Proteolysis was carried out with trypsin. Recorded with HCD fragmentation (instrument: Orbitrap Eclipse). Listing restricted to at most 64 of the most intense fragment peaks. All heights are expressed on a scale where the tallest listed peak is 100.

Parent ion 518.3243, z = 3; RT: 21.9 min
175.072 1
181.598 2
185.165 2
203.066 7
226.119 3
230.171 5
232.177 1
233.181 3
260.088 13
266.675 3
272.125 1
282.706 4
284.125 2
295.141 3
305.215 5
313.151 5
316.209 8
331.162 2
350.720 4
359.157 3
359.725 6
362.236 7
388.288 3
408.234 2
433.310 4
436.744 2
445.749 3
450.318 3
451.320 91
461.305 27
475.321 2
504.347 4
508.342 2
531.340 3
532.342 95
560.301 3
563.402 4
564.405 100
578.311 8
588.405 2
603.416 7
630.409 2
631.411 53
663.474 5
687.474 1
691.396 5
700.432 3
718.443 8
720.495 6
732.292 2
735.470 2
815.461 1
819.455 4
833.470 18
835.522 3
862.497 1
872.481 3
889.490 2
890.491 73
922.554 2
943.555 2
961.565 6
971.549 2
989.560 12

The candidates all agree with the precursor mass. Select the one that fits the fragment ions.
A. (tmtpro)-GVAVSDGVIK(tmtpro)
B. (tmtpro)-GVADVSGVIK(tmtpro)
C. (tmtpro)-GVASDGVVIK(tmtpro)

Result: A, (tmtpro)-GVAVSDGVIK(tmtpro). b and y ions with a match: 15 for A, 11 for B and 9 for C.

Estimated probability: 0.99
Marked peaks:
ion	m/z
internal SD-CO	175.072
internal SD	203.066
internal SDG	260.088
internal DGV	272.125
y2^2	282.706
cleaved tag	305.215
internal VSDG	359.157
b1	362.236
a2	433.310
y1	451.320
b2	461.305
a3	504.347
b3	532.342
y2	564.405
a4	603.416
b4	631.411
y3	663.474
b5-H2O	700.432
b5	718.443
y4	720.495
b6-H2O	815.461
b6	833.470
y5	835.522
a7	862.497
b7-H2O	872.481
b7	890.491
y6	922.554
a8	961.565
b8-H2O	971.549
b8	989.560